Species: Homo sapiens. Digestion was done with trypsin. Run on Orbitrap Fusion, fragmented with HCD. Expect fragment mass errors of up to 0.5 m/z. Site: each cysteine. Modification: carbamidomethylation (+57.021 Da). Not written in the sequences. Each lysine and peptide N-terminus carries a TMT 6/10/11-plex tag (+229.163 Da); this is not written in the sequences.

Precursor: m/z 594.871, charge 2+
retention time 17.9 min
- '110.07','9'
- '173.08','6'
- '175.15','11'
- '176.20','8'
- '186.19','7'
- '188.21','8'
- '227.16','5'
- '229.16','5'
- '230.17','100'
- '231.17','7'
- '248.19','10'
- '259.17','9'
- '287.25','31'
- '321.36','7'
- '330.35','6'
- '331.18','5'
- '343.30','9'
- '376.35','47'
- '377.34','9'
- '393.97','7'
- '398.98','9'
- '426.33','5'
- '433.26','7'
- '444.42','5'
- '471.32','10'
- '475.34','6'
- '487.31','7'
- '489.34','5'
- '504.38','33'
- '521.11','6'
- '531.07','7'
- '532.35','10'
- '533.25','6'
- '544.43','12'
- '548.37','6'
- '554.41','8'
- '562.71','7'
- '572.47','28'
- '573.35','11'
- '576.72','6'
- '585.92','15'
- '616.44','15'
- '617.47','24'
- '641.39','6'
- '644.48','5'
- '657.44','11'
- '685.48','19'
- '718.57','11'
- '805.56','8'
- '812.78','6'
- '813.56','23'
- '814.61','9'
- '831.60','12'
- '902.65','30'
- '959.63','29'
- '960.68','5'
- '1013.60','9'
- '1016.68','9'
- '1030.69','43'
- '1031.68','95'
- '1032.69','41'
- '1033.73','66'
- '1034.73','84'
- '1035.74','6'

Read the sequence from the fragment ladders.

The neutral mass is 1187.727 Da for the 2+ precursor at m/z 594.871.

y series | from C-terminus | start H2O + H+ (19.018):
y1 376.35: +357.33 = K(+229.16)
y2 504.38: +128.03 = Q
y3 617.47: +113.09 = L/I
y4 718.57: +101.10 = T
y5 805.56: +86.99 = S
y6 902.65: +97.09 = P
The gap from the last y ion to the whole peptide (MH+) is 286.08, which corresponds to G with the terminal +229.16

b series (read from the N-terminus; start 1.007, a proton):
b1 287.25: +286.24 = G with the terminal +229.16
b3 471.32: +184.07 = a gap that may be A + L/I, or P + S (this step gives no order)
b4 572.47: +101.15 = T
b5 685.48: +113.01 = L/I
b6 813.56: +128.08 = Q
Remaining mass between the last b ion and MH+ - H2O: 357.16 = K(+229.16)

So the match is GPSTIQK, and its mass works out to 1187.728 Da. Telling L from I takes more than these masses.

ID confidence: confident
Ion assignments:
ion	m/z
y1	376.35
y2	504.38
y3	617.47
y4	718.57
y5	805.56
y6	902.65
b1	287.25
b3	471.32
b4	572.47
b5	685.48
b6	813.56
y2-NH3	487.31
b4-H2O	554.41
a1	259.17
a4	544.43
a5	657.44
precursor-H2O++	585.92
y1 13C	377.34
b4 13C	573.35
b6 13C	814.61